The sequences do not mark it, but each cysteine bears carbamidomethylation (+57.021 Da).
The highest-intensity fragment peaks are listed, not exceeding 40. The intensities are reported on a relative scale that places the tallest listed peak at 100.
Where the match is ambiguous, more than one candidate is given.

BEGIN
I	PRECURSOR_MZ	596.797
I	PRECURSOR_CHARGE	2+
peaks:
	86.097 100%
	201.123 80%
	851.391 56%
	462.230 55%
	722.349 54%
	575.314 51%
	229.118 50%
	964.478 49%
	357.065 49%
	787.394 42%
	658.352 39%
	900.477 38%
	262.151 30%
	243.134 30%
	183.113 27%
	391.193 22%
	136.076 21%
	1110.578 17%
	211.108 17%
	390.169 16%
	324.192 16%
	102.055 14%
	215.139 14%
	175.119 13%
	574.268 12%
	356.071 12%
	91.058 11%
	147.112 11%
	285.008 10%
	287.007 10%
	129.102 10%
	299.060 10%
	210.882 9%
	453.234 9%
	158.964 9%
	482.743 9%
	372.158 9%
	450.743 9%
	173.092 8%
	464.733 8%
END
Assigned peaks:
- y1 +R, 175.119
- y2 +S, 262.151
- y3 +E, 391.193
- y4 +A, 462.230
- y5 +L, 575.314
- y6 +M(ox), 722.349
- y7 +E, 851.391
- y8 +L, 964.478
- y8^2+, 482.743
- b2 +EV, 229.118
- y6-CH4SO, 658.352
- y7-CH4SO, 787.394
- y8-CH4SO, 900.477
- y8-CH4SO^2+, 450.743
- b2-H2O, 211.108
- b3-H2O, 324.192
- b4-H2O, 453.234
- a1, 102.055
- a2, 201.123
- int. LE-CO, 215.139
- int. LE, 243.134
- int. LEM(ox)-H2O, 372.158
- int. LEM(ox), 390.169
- immonium L/I, 86.097
Match: EVLEM(ox)LAESR (0.99)
Mods: oxidation on M5
Share of listed intensity explained: 78%
Taxon: Candidatus Nitrosocaldus

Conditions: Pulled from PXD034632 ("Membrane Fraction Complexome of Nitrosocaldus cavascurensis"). The analysed material came from Candidatus Nitrosocaldus cavascurensis. Proteins were digested with trypsin. The instrument was Q Exactive HF. Fragment m/z values are singly charged equivalents where a charge could be assigned, and as recorded otherwise.